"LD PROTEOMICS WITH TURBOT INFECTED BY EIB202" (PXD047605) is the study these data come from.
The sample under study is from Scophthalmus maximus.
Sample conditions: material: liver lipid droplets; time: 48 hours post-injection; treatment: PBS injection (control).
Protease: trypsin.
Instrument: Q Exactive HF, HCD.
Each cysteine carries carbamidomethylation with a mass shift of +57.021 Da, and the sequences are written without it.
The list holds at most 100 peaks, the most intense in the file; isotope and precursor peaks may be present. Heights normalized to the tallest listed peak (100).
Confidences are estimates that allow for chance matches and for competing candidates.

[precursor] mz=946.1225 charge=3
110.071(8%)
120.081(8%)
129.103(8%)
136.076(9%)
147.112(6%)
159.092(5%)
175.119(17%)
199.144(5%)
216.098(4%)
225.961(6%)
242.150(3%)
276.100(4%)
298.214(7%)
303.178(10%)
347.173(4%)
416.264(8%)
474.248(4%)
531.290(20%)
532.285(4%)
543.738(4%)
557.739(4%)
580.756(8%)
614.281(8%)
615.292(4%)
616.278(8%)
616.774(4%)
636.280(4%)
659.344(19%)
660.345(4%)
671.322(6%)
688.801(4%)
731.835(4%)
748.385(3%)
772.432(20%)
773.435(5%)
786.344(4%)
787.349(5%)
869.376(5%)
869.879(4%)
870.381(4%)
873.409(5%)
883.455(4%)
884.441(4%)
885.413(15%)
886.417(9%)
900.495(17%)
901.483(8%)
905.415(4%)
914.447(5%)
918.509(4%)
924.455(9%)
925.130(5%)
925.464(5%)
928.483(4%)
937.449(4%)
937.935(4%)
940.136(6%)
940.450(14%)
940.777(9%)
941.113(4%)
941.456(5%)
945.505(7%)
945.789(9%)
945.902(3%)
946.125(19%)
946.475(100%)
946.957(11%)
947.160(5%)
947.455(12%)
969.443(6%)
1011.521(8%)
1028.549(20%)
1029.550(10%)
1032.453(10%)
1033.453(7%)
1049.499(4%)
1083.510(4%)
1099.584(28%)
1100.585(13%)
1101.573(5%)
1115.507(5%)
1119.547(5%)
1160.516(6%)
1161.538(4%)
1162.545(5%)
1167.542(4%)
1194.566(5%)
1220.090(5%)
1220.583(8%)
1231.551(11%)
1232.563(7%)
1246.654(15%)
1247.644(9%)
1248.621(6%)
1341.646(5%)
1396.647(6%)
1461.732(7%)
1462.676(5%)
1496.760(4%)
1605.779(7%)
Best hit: GTFHLDDVM[Oxidation]QAGSSQFAQQLQDLQR (90%)
Calculated monoisotopic mass: 2835.3246 Da; Precursor mass error: +7.4 ppm; Matched intensity: 50%; Cleavages seen: 17 of 24; Measured neutral mass: 2835.346 Da; Specificity: one end was not made by the enzyme; Order taken from the database: G1-D6, G12-S13, S14-Q15
What each peak is:
- 1099.584: y9
- 531.290: y4
- 772.432: y6
- 1028.549: y8
- 659.344: y5
- 175.119: y1
- 900.495: y7
- 1246.654: y10
- 885.413: b8
- 940.450: prec-NH3³⁺
- 1100.585: y9+i
- 1231.551: b11
- 1032.453: b9
- 303.178: y2
- 1029.550: y8+i
- 886.417: b8+i
- 940.777: prec-NH3³⁺+i
- 580.756: b10²⁺
- 120.081: imm. F
- 1011.521: y8-NH3
- 416.264: y3
- 616.278: b11²⁺
- 110.071: imm. H
- 1033.453: b9+i
- 1461.732: y12
- 1605.779: y14
- 1232.563: b11+i
- 1160.516: b10
- 671.322: b6
- 869.376: b16²⁺
- 773.435: y6+i
- 787.349: b15-NH3²⁺
- 1083.510: y19²⁺
- 660.345: y5+i
- 883.455: y7-NH3
- 870.381: b16²⁺+2i
- 636.280: b12-NH3²⁺
- 786.344: b7
- 276.100: int(M[Oxidation]Q)
- 869.879: b16²⁺+i
- 616.774: b11²⁺+i
- 216.098: int(SQ)
- 1167.542: b11-CH4SO
- 941.113: prec-NH3³⁺+2i
- 347.173: int(QFA)
- 242.150: int(QL)